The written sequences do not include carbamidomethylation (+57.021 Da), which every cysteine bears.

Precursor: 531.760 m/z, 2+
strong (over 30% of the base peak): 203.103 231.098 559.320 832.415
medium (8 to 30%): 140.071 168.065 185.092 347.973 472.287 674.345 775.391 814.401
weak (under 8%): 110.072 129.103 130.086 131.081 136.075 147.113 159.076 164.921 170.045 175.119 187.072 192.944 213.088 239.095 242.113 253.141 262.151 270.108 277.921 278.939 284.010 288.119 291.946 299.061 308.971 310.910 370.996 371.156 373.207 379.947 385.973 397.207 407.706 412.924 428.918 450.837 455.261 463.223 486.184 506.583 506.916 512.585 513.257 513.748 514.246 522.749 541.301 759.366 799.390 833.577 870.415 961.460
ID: TEGTDSPLSR
Match probability: 99%
Modified residues: none
Theoretical neutral mass: 1061.4989 Da
Explained intensity: 74%
Protein: Dixin (DIXDC1, Q155Q3)
Residues: 256-265
Protein's organism: Homo sapiens
Precursor neutral mass: 1061.505 Da
Residues the ladder does not order: P7-L8
What each peak is: 131.08 [GT-CO internal], 159.08 [GT internal], 175.12 [y1], 185.09 [SP internal], 187.07 [EG internal], 203.10 [a2], 213.09 [b2-H2O], 231.10 [b2], 262.15 [y2], 270.11 [b3-H2O], 288.12 [b3], 371.16 [b4-H2O], 407.71 [y8-H2O²⁺], 455.26 [y4-NH3], 472.29 [y4], 486.18 [b5-H2O], 522.75 [precursor-H2O²⁺], 559.32 [y5], 674.35 [y6], 775.39 [y7], 814.40 [y8-H2O], 832.42 [y8], 961.46 [y9]

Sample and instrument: The sample derives from Homo sapiens. The protein sample was treated with trypsin for digestion. Frag. method: HCD.